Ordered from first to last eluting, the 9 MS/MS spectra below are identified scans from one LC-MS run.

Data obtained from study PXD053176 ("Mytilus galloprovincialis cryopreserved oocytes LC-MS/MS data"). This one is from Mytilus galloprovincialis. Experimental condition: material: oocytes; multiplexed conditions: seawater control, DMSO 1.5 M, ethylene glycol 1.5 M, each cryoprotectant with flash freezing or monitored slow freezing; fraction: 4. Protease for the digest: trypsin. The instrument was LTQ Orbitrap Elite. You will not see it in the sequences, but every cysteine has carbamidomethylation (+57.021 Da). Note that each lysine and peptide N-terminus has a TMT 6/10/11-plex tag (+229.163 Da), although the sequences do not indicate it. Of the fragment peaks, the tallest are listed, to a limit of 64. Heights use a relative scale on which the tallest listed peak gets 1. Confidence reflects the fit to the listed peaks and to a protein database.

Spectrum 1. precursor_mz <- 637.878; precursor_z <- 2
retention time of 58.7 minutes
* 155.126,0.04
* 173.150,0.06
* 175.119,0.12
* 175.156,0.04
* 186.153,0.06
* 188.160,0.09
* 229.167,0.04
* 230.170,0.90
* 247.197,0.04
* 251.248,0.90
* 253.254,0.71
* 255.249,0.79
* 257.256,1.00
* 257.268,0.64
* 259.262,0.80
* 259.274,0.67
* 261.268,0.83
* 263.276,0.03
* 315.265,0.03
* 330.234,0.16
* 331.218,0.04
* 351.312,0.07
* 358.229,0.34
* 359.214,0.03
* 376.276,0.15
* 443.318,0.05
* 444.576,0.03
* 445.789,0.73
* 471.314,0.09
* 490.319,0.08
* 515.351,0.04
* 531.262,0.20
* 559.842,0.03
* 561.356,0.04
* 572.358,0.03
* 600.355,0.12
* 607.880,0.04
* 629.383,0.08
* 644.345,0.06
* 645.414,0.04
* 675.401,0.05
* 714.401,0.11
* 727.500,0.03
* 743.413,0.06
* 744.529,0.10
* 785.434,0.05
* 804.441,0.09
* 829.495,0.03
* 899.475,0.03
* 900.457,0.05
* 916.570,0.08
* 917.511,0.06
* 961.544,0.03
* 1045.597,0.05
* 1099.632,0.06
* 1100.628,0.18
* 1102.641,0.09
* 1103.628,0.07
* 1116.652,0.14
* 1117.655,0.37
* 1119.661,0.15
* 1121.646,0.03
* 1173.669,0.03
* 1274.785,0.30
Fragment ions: y1 +K = 376.276, y2 +N = 490.319, y3 +A = 561.356, y4 +N = 675.401, y5 +E = 804.441, b1 +Q = 358.229, b2 +I = 471.314, b3 +E = 600.355, b4 +N = 714.401, b5 +A = 785.434, b6 +N = 899.475, a1 = 330.234, a2 = 443.318, a3 = 572.358, whole tag = 230.170
Candidates, best first:
1) QIENANK (good)
Modified residues: only the fixed ones
Elemental formula: C49[13C]8H97N13[15N]2O17
Intensity explained: 18%
Cleavages seen: 6 of 6
Taxon: Mytilus galloprovincialis
Measured neutral mass: 1273.741 Da

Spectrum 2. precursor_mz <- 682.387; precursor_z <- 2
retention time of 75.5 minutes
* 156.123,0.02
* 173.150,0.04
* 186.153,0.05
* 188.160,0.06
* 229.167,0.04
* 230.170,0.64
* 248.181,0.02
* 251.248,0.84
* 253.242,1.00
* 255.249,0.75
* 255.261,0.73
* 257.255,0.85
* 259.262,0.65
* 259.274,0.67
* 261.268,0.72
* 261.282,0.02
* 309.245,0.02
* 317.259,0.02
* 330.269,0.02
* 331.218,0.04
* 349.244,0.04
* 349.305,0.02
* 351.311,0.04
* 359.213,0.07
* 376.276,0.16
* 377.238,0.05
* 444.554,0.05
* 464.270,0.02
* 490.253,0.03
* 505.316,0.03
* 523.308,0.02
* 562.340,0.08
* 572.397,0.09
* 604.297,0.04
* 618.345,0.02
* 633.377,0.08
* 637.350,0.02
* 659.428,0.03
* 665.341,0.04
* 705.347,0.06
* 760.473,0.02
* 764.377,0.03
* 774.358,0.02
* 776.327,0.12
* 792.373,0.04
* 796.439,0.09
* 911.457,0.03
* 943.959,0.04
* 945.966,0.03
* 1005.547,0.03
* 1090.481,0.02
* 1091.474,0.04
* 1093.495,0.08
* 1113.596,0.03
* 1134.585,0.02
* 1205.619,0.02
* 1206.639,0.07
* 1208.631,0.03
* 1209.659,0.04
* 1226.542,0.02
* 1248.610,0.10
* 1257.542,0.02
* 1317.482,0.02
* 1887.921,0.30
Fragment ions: y1 +K = 376.276, y3 +PV = 572.397, y4 +S = 659.428, y5 +T = 760.473, b1 +E = 359.213, b2 +M = 490.253, b3 +N = 604.297, b4 +T = 705.347, b5 +S = 792.373, b5-H2O = 774.358, a1 = 331.218, a5 = 764.377, whole tag = 230.170
Candidates, best first:
1) EMNTSPVK (good)
Modified residues: only the fixed ones
Elemental formula: C53[13C]8H104N12[15N]2O18S
Intensity explained: 13%
Cleavages seen: 6 of 7
Taxon: Mytilus galloprovincialis
Measured neutral mass: 1362.759 Da

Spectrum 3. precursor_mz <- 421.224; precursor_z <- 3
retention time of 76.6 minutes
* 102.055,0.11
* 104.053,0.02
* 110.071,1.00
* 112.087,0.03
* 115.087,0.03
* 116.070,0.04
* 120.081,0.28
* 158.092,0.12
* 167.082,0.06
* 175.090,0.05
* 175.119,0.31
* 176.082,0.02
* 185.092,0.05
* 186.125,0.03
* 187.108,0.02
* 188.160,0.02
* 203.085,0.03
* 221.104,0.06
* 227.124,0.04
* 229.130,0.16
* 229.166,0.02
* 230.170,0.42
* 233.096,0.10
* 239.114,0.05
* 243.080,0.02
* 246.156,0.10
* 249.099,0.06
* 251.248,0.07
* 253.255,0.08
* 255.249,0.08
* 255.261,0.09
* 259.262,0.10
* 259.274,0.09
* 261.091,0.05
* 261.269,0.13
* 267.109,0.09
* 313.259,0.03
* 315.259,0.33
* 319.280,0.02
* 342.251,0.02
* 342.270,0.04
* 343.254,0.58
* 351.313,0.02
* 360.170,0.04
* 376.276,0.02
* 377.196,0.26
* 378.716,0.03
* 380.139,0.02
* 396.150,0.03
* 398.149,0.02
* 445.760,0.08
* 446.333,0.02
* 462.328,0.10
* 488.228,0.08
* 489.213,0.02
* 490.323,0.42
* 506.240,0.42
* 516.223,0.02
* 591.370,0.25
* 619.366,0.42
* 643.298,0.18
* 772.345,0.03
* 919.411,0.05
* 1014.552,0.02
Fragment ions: y1 +R = 175.119, y2 +A = 246.156, y3 +M = 377.196, y4 +E = 506.240, y5 +H = 643.298, y6 +E = 772.345, y7 +F = 919.411, b1 +I = 343.254, b2 +F = 490.323, b3 +E = 619.366, b4^2 +H = 378.716, y1-NH3 = 158.092, y2-NH3 = 229.130, y3-NH3 = 360.170, y4-H2O = 488.228, y4-NH3 = 489.213, a1 = 315.259, a2 = 462.328, a3 = 591.370, internal MA-CO = 175.090, internal MA = 203.085, internal EM-CO = 233.096, internal EH-CO = 239.114, internal EM-H2O = 243.080, internal EH-H2O = 249.099, internal EM = 261.091, internal EH = 267.109, internal HEM-H2O = 380.139, internal EHE = 396.150, internal HEM = 398.149, immonium E = 102.055, immonium M = 104.053, immonium H = 110.071, immonium R-NH3 = 112.087, immonium F = 120.081, whole tag = 230.170
Candidates, best first:
1) IFEHEMAR (firm)
Modified residues: only the fixed ones
Elemental formula: C53[13C]4H89N14[15N]O15S
Intensity explained: 83%
Cleavages seen: 7 of 7
Measured neutral mass: 1260.650 Da

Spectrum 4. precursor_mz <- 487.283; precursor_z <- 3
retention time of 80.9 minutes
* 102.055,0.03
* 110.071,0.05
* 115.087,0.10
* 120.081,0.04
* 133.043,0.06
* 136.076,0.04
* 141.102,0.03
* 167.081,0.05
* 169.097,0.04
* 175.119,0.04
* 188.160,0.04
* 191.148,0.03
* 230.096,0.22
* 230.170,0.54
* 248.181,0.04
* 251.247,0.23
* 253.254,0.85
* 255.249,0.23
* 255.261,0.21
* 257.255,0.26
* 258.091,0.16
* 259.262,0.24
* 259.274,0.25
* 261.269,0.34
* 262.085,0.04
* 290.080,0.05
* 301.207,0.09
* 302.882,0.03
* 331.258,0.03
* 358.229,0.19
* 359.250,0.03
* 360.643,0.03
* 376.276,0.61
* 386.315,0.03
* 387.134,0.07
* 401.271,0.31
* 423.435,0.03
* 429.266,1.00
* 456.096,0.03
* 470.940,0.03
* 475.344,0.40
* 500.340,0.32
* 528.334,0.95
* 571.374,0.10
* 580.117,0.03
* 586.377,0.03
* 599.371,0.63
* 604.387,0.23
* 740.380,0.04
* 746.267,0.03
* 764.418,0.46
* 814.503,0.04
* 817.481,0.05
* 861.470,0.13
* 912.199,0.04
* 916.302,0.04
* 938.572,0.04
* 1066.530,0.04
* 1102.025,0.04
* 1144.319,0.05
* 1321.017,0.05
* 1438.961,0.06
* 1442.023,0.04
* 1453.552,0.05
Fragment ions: y1 +K = 376.276, y2 +V = 475.344, y3 +E = 604.387, y4 +C = 764.418, y5 +P = 861.470, b1 +A = 301.207, b2 +G = 358.229, b3 +A = 429.266, b4 +V = 528.334, b5 +A = 599.371, y1-NH3 = 359.250, y3-H2O = 586.377, a3 = 401.271, a4 = 500.340, a5 = 571.374, internal AP-CO = 141.102, internal AP = 169.097, internal PC-CO = 230.096, internal PC = 258.091, internal CE-CO = 262.085, internal CE = 290.080, internal PCE = 387.134, immonium E = 102.055, immonium C(cam) = 133.043, whole tag = 230.170
Candidates, best first:
1) AGAVAPCEVK (firm)
Modified residues: only the fixed ones
Elemental formula: C58[13C]8H112N14[15N]2O18S
Intensity explained: 64%
Cleavages seen: 9 of 9
Measured neutral mass: 1458.827 Da

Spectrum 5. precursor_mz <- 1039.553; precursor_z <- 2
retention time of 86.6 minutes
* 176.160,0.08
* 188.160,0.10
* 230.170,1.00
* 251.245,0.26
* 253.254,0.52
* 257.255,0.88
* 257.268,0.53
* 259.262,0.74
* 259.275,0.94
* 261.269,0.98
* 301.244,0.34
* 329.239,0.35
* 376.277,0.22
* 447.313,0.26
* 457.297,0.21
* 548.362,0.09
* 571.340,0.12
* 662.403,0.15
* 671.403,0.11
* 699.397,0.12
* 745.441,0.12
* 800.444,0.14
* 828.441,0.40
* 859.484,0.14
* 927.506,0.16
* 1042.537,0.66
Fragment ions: y1 +K = 376.277, y2 +A = 447.313, y3 +T = 548.362, y4 +N = 662.403, b1 +V = 329.239, b2 +Q = 457.297, b4 +GG = 571.340, b5 +Q = 699.397, b6 +E = 828.441, b7 +V = 927.506, b8 +D = 1042.537, y5-CH4SO = 745.441, y6-CH4SO = 859.484, a1 = 301.244, a5 = 671.403, a6 = 800.444, whole tag = 230.170
Candidates, best first:
1) VQGGQEVDINM(+15.99)NTAK (firm)
Modified residues: oxidation on M11
Elemental formula: C81[13C]8H150N22[15N]2O30S
Intensity explained: 48%
Cleavages seen: 11 of 14
Taxon: Mytilus galloprovincialis
Measured neutral mass: 2077.091 Da

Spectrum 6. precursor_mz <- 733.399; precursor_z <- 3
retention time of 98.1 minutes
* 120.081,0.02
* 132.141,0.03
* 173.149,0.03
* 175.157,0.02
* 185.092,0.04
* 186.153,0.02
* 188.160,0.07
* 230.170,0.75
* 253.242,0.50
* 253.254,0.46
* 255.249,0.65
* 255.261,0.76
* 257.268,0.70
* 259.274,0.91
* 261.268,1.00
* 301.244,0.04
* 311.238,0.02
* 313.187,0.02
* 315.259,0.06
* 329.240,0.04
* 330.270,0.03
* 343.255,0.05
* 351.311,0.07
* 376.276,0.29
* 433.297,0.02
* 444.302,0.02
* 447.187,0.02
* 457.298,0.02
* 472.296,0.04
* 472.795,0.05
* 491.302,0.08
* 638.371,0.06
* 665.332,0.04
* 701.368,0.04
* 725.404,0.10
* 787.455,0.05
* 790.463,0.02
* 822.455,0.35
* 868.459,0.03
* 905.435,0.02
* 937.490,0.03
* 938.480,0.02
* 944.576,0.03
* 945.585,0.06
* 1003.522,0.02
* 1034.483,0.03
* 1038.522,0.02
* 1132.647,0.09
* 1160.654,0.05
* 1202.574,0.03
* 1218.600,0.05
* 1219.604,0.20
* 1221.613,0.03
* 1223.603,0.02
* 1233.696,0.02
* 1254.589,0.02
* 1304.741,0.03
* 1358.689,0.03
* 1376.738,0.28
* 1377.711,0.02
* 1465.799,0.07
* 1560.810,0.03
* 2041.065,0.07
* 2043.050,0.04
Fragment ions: y1 +K = 376.276, y2 +D = 491.302, y3 +F = 638.371, y4 +S = 725.404, y5 +P = 822.455, y6 +D = 937.490, y7 +T = 1038.522, b1 +L = 343.255, b2 +E = 472.296, b4 +KD = 944.576, b4^2 = 472.795, b6 +SE = 1160.654, b8 +TD = 1376.738, b10 +PS = 1560.810, a1 = 315.259, a2 = 444.302, immonium F = 120.081, whole tag = 230.170
Candidates, best first:
1) LEKDSETDPSFDK (firm)
Modified residues: only the fixed ones
Elemental formula: C88[13C]12H159N18[15N]3O33
Intensity explained: 26%
Cleavages seen: 10 of 12
Taxon: Mytilus galloprovincialis
Measured neutral mass: 2197.175 Da

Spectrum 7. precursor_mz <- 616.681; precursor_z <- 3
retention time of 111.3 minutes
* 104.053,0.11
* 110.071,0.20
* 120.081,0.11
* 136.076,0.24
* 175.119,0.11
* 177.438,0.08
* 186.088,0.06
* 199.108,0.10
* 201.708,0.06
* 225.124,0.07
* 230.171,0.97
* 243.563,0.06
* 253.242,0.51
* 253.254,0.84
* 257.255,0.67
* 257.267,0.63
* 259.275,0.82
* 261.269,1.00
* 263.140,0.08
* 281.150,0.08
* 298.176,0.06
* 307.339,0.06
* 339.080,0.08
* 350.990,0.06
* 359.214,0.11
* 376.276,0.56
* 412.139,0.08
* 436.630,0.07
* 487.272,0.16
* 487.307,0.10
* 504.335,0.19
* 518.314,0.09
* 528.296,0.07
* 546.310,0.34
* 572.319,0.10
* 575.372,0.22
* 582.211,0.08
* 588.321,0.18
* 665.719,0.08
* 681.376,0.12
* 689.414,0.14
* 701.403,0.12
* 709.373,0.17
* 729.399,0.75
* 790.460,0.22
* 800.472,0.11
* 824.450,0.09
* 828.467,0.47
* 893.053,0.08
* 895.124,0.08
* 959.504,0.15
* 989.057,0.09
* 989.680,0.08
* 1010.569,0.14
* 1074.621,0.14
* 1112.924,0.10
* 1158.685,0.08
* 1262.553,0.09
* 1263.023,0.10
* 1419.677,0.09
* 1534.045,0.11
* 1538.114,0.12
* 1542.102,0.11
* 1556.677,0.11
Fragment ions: y1 +K = 376.276, y2 +Q = 504.335, y3 +A = 575.372, y4 +N = 689.414, y5 +T = 790.460, b1 +E = 359.214, b2 +Q = 487.272, b4 +EL = 729.399, b5 +V = 828.467, b6 +M = 959.504, y2-NH3 = 487.307, a3 = 588.321, a4 = 701.403, a5 = 800.472, immonium M = 104.053, whole tag = 230.171
Candidates, best first:
1) EQELVMVTNAQK (firm)
Modified residues: only the fixed ones
Elemental formula: C74[13C]8H140N18[15N]2O25S
Intensity explained: 34%
Cleavages seen: 10 of 11
Taxon: Mytilus galloprovincialis
Measured neutral mass: 1847.021 Da

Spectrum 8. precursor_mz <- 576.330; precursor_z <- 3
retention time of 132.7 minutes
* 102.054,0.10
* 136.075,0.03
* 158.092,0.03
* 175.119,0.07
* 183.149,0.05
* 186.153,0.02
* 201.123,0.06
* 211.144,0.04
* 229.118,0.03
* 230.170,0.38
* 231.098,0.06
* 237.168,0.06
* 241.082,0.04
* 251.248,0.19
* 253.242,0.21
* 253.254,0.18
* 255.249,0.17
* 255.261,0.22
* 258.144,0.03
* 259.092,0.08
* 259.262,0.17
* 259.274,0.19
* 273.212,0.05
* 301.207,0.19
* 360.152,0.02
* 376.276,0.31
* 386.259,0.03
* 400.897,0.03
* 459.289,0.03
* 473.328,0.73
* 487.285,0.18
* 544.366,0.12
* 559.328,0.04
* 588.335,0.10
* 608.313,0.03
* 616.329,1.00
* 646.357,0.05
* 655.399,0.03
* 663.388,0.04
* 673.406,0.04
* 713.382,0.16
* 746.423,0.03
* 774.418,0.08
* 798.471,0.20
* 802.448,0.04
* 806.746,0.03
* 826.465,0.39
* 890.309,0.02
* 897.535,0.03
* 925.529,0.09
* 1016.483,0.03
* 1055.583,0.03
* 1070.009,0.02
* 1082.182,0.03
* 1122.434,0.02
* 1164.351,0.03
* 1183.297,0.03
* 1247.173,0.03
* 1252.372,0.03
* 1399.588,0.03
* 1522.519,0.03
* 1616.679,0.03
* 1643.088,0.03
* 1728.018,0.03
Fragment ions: y1 +K = 376.276, y2 +P = 473.328, y2^2 = 237.168, y3 +A = 544.366, y4 +E = 673.406, y5 +E = 802.448, b1 +A = 301.207, b2 +W = 487.285, b3 +E = 616.329, b4 +P = 713.382, b5 +L = 826.465, b6 +V = 925.529, y4-H2O = 655.399, a1 = 273.212, a2 = 459.289, a3 = 588.335, a5 = 798.471, a6 = 897.535, internal PL-CO = 183.149, internal VE-CO = 201.123, internal PL = 211.144, internal VE = 229.118, internal EE-CO = 231.098, internal EE-H2O = 241.082, internal EE = 259.092, immonium E = 102.054, whole tag = 230.170
Candidates, best first:
1) AWEPLVEEAPK (firm)
Modified residues: only the fixed ones
Elemental formula: C75[13C]8H129N15[15N]2O22
Intensity explained: 66%
Cleavages seen: 10 of 10
Taxon: Mytilus galloprovincialis
Measured neutral mass: 1725.968 Da

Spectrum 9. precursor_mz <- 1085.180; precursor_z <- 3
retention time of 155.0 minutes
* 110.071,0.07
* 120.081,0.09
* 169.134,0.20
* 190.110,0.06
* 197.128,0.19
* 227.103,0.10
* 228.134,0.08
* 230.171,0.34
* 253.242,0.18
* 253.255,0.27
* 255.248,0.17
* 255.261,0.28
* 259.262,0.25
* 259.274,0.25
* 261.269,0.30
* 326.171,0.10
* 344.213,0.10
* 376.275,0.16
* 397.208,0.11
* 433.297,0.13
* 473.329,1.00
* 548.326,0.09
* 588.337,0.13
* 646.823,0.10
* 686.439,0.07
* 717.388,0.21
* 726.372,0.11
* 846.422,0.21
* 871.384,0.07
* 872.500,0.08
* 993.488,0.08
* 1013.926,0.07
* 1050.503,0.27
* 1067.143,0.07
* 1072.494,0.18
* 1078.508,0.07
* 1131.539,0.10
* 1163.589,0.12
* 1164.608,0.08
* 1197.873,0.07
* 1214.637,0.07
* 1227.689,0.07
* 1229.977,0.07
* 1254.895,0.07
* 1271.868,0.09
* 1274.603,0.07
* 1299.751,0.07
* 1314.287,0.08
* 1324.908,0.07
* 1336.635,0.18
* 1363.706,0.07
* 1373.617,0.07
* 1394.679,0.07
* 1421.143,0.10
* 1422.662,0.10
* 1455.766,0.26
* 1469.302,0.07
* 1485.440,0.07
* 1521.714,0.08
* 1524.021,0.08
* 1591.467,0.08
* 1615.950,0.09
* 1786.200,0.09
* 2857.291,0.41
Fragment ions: y1 +K = 376.275, y2 +G = 433.297, y3 +D = 548.326, b1 +N = 344.213, b3 +ML = 588.337, b4 +E = 717.388, b5 +E = 846.422, b6 +F = 993.488, b7 +G = 1050.503, b8 +L = 1163.589, b11 +GDS = 1422.662, a11 = 1394.679, immonium H = 110.071, immonium F = 120.081, whole tag = 230.171
Candidates, best first:
1) NMLEEFGLGDSPEEINIGCHSM(+15.99)DGK (good)
Modified residues: oxidation on M22
Elemental formula: C131[13C]8H219N33[15N]2O48S3
Intensity explained: 24%
Cleavages seen: 11 of 24
Taxon: Mytilus galloprovincialis
Measured neutral mass: 3252.518 Da